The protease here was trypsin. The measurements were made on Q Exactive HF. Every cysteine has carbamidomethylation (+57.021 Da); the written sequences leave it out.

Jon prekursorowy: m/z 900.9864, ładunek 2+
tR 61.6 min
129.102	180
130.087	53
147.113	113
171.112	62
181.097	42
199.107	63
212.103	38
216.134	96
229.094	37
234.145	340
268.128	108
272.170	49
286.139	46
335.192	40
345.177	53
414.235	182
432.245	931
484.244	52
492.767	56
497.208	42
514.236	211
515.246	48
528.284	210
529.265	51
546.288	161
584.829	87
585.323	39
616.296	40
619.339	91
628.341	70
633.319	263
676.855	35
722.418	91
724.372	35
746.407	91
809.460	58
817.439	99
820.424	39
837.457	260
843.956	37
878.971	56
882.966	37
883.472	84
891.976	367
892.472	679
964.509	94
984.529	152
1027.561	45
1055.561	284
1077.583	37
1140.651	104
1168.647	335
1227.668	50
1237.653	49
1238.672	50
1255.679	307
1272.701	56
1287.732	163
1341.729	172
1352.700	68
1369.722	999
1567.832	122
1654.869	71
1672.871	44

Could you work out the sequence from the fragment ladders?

Precursor: m/z 900.9864; charge: 2+; neutral mass: 1799.958 Da.

Reading the y ions from the C-terminus, with water plus a proton (19.018) as the start:
y1 147.113: +128.095 = K
y2 234.145: +87.032 = S
y3 335.192: +101.047 = T
y4 432.245: +97.053 = P
y5 546.288: +114.043 = N
y6 633.319: +87.031 = S
y7 746.407: +113.088 = L/I
y8 817.439: +71.032 = A
y9 964.509: +147.070 = F
y 1287.732: +323.223 = a gap (residues unknown)
Subtracting the last y ion from MH+: 513.23 = a gap (residues unknown)

b ladder, starting at 1.007 for a proton, read from the N-terminus:
b2 229.094: +228.087 = a gap, perhaps M + P, or N + N
b4 514.236: +285.142 = a gap, perhaps E + R, or V + W
b6 724.372: +210.136 = a gap, perhaps L/I + P
b7 837.457: +113.085 = L/I
b8 984.529: +147.072 = F
b9 1055.561: +71.032 = A
b10 1168.647: +113.086 = L/I
b11 1255.679: +87.032 = S
b12 1369.722: +114.043 = N
b14 1567.832: +198.110 = a gap, perhaps P + T
Beyond the last b ion, up to the whole peptide (MH+, less water): 215.12 = a gap, perhaps K + S

Combined: {228.087}{285.142}{210.136}LFALSNPTSK. These steps give only the mass of each gap. Leu and Ile weigh the same, so both are written L.

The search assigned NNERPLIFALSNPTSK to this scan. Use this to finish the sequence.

228.087: NN, 228.086 by calculation
285.142: ER, 285.144 by calculation
210.136: PL, 210.137 by calculation
The peptide's calculated mass is 1799.953 Da.

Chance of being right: 99%
Explained peaks: b12 1369.722, y4 432.245, p-NH3 2+ 892.472, p-H2O 2+ 891.976, y2 234.145, b10 1168.647, b11 1255.679, b9 1055.561, y6 633.319, b7 837.457, b4 514.236, b9 2+ 528.284, y4-H2O 414.235, y1-H2O 129.102, a12 1341.729, y12 1287.732, y5 546.288, b8 984.529, b14 1567.832, y1 147.113, int PTS-H2O 268.128, a10 1140.651, y8 817.439, y2-H2O 216.134, y9 964.509, y13 2+ 722.418, y7 746.407, b11-H2O 2+ 619.339, b10 2+ 584.829, b11 2+ 628.341, b12-NH3 1352.700, int PT 199.107, int PT-CO 171.112, a7 809.460, b8 2+ 492.767, y1-NH3 130.087, y5-NH3 529.265, int PTS 286.139, a9 1027.561, int PT-H2O 181.097, b4-NH3 497.208, y6-NH3 616.296, y3 335.192, b7-NH3 820.424, int NP 212.103, b2 229.094, y15 2+ 843.956, b6 724.372, b12-NH3 2+ 676.855